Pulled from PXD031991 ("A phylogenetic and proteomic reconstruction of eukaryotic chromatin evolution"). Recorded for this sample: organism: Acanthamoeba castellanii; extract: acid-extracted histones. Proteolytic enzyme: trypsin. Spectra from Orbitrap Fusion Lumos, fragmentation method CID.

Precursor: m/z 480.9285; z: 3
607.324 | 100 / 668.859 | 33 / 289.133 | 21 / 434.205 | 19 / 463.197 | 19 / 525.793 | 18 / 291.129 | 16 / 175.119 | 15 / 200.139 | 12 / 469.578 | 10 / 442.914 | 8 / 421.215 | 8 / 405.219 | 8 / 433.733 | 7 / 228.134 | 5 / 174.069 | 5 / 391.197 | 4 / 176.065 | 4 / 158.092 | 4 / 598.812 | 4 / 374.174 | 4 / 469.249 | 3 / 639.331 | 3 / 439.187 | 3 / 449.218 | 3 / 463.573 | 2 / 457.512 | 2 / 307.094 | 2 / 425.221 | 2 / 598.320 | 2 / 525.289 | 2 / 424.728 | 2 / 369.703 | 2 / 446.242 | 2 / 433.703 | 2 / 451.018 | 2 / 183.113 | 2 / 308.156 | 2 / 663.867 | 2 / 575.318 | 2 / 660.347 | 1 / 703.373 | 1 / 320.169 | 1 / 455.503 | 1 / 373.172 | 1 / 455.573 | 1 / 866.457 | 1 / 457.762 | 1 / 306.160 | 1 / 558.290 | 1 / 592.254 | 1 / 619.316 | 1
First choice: NLYK[Propionyl]QVNGGHVR
P(correct): 90%
Formula: C63H101N21O18
Calculated mass: 1439.7633 Da
Precursor mass error: +0.2 ppm
Bonds covered: 8 of 11
Residues whose order the peaks leave open: G8-V11
Matched peaks:
607.324 | 100 "y10(2+)" / 668.859 | 33 "?" / 289.133 | 21 "?" / 434.205 | 19 "?" / 463.197 | 19 "?" / 525.793 | 18 "y9(2+)" / 291.129 | 16 "?" / 175.119 | 15 "y1" / 200.139 | 12 "a2" / 469.578 | 10 "?" / 442.914 | 8 "y11(3+)" / 421.215 | 8 "?" / 405.219 | 8 "y10(3+)" / 433.733 | 7 "y8(2+)" / 228.134 | 5 "b2" / 174.069 | 5 "?" / 391.197 | 4 "b3" / 176.065 | 4 "?" / 158.092 | 4 "y1-NH3" / 598.812 | 4 "y10-NH3(2+)" / 374.174 | 4 "b3-NH3" / 469.249 | 3 "?" / 639.331 | 3 "y6" / 439.187 | 3 "?" / 449.218 | 3 "?" / 463.573 | 2 "?" / 457.512 | 2 "?" / 307.094 | 2 "?" / 425.221 | 2 "y8-NH3(2+)" / 598.320 | 2 "?" / 525.289 | 2 "y5" / 424.728 | 2 "?" / 369.703 | 2 "y7(2+)" / 446.242 | 2 "?" / 433.703 | 2 "?" / 451.018 | 2 "?" / 183.113 | 2 "?" / 308.156 | 2 "?" / 663.867 | 2 "y11(2+)" / 575.318 | 2 "b4" / 660.347 | 1 "?" / 703.373 | 1 "b5" / 320.169 | 1 "y6(2+)" / 455.503 | 1 "?" / 373.172 | 1 "?" / 455.573 | 1 "?" / 866.457 | 1 "y8" / 457.762 | 1 "?" / 306.160 | 1 "?" / 558.290 | 1 "b4-NH3" / 592.254 | 1 "?" / 619.316 | 1 "?"